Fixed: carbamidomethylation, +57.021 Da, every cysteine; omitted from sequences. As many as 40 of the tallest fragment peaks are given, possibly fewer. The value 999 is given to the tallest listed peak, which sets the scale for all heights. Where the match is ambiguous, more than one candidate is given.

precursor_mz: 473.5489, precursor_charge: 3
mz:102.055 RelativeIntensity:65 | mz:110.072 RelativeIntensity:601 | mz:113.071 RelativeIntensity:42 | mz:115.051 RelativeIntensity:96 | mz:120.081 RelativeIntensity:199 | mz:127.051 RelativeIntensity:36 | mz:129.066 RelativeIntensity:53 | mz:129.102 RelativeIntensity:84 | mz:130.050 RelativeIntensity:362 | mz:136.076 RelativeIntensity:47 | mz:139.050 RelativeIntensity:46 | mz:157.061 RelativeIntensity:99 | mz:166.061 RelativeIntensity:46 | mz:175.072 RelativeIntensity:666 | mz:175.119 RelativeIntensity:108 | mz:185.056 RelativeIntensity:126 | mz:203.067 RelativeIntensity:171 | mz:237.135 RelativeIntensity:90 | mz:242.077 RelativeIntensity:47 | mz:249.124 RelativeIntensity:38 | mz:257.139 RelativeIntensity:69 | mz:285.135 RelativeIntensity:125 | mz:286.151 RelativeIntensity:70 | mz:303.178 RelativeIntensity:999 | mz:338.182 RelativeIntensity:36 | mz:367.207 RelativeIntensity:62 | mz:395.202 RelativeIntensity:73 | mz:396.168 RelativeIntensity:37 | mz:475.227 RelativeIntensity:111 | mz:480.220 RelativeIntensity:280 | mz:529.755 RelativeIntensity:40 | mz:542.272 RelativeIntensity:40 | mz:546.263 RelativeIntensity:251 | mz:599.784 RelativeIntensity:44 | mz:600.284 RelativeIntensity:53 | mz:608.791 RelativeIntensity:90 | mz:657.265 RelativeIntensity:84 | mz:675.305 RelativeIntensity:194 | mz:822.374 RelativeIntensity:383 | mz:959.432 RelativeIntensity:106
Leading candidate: DSGTVHFEAGDQR
Est. probability: 99%
PTMs: none | Precursor error: +1.9 ppm | Share of listed intensity explained: 82% | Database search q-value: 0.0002 | Observed mass: 1417.625 Da | Order taken from the database: D1-S2, G3-T4, G10-D11
Fragment annotation:
mz:102.055 RelativeIntensity:65 ion:immonium E | mz:110.072 RelativeIntensity:601 ion:immonium H | mz:113.071 RelativeIntensity:42 ion:n/a | mz:115.051 RelativeIntensity:96 ion:n/a | mz:120.081 RelativeIntensity:199 ion:immonium F | mz:127.051 RelativeIntensity:36 ion:n/a | mz:129.066 RelativeIntensity:53 ion:internal AG | mz:129.102 RelativeIntensity:84 ion:n/a | mz:130.050 RelativeIntensity:362 ion:n/a | mz:136.076 RelativeIntensity:47 ion:n/a | mz:139.050 RelativeIntensity:46 ion:n/a | mz:157.061 RelativeIntensity:99 ion:n/a | mz:166.061 RelativeIntensity:46 ion:n/a | mz:175.072 RelativeIntensity:666 ion:a2 | mz:175.119 RelativeIntensity:108 ion:y1 | mz:185.056 RelativeIntensity:126 ion:b2-H2O | mz:203.067 RelativeIntensity:171 ion:b2 | mz:237.135 RelativeIntensity:90 ion:internal VH | mz:242.077 RelativeIntensity:47 ion:b3-H2O | mz:249.124 RelativeIntensity:38 ion:n/a | mz:257.139 RelativeIntensity:69 ion:internal HF-CO | mz:285.135 RelativeIntensity:125 ion:internal HF | mz:286.151 RelativeIntensity:70 ion:y2-NH3 | mz:303.178 RelativeIntensity:999 ion:y2 | mz:338.182 RelativeIntensity:36 ion:internal TVH | mz:367.207 RelativeIntensity:62 ion:n/a | mz:395.202 RelativeIntensity:73 ion:internal GTVH | mz:396.168 RelativeIntensity:37 ion:n/a | mz:475.227 RelativeIntensity:111 ion:y4 | mz:480.220 RelativeIntensity:280 ion:y8 2+ | mz:529.755 RelativeIntensity:40 ion:y9 2+ | mz:542.272 RelativeIntensity:40 ion:n/a | mz:546.263 RelativeIntensity:251 ion:y5 | mz:599.784 RelativeIntensity:44 ion:y11-H2O 2+ | mz:600.284 RelativeIntensity:53 ion:y11-H2O 2+ isotope | mz:608.791 RelativeIntensity:90 ion:y11 2+ | mz:657.265 RelativeIntensity:84 ion:n/a | mz:675.305 RelativeIntensity:194 ion:y6 | mz:822.374 RelativeIntensity:383 ion:y7 | mz:959.432 RelativeIntensity:106 ion:y8

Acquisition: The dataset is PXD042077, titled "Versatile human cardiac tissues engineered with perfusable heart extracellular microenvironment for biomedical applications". The sample was sourced from Sus scrofa domesticus. Recorded for this sample: material: decellularized heart extracellular matrix hydrogel. Protease used: trypsin. Instrument: Q Exactive HF (fragmentation by HCD).